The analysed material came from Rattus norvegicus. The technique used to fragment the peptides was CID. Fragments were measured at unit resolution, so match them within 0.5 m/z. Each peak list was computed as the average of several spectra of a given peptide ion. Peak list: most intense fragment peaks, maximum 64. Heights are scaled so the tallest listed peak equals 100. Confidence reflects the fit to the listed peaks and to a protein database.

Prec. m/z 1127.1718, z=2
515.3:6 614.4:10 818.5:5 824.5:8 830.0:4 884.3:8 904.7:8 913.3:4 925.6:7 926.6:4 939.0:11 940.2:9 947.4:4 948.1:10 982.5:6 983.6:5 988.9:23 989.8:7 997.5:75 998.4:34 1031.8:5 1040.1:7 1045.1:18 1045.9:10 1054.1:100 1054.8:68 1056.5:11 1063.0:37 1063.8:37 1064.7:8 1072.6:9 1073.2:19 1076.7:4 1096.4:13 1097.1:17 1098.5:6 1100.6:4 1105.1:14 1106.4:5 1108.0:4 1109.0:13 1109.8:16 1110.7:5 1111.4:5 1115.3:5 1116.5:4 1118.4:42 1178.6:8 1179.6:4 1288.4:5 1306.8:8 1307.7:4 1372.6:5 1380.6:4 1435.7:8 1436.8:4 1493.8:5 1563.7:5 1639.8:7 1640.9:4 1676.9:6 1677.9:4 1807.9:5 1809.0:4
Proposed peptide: VGTTRVPLTGPVKEKIMSVIK
Reliability: very strong
Mods: none
Intensity explained: 44%
Bonds covered: 12 of 20
Source protein: Sarcoplasmic/endoplasmic reticulum calcium ATPase 1 (Atp2a1, Q64578)
Residues: 530-550
Species: Rattus norvegicus
Order not shown by the fragments: V1-R5, P7-L8, P11-V12, K15-I16, S18-V19
Fragment matches: 515.3 = b5; 614.4 = b6; 818.5 = y7; 824.5 = b8; 904.7 = b17^2; 925.6 = b9; 926.6 = b9 13C; 939.0 = y17-H2O^2 or b18-H2O^2; 947.4 = y8; 948.1 = y17^2 or b18^2; 982.5 = b10; 997.5 = b19^2; 1054.1 = b20^2; 1118.4 = prec-H2O^2; 1178.6 = b12; 1179.6 = b12 13C; 1306.8 = b13; 1307.7 = b13 13C; 1435.7 = b14; 1436.8 = b14 13C; 1639.8 = y15; 1640.9 = y15 13C; 1676.9 = b16; 1677.9 = b16 13C; 1807.9 = b17; 1809.0 = b17 13C